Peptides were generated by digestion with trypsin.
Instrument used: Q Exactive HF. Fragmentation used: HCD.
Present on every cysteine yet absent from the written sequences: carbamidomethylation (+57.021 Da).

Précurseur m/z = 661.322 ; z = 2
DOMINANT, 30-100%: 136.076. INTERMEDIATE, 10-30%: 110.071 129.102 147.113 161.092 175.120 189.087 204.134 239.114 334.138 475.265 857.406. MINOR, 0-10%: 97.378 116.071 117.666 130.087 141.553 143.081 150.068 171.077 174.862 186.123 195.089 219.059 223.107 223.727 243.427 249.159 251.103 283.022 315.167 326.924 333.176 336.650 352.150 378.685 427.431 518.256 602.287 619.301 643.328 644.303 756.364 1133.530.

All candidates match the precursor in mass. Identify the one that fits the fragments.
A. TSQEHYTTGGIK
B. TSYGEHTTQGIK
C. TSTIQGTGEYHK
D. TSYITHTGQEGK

The answer is TSYITHTGQEGK, option D. Per candidate, the matched b and y ions number 2 for A, 3 for B, 2 for C and 10 for D.

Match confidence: 99%
Peak identities: imm(H) 110.071 | y1-H2O 129.102 | y1-NH3 130.087 | imm(Y) 136.076 | y1 147.113 | a2 161.092 | b2-H2O 171.077 | y2-H2O 186.123 | b2 189.087 | y2 204.134 | internal SY-CO 223.107 | internal TH 239.114 | internal SY 251.103 | y3-H2O 315.167 | y3 333.176 | b3-H2O 334.138 | b3 352.150 | y7 2+ 378.685 | y5 518.256 | y6 619.301 | y7 756.364 | y8 857.406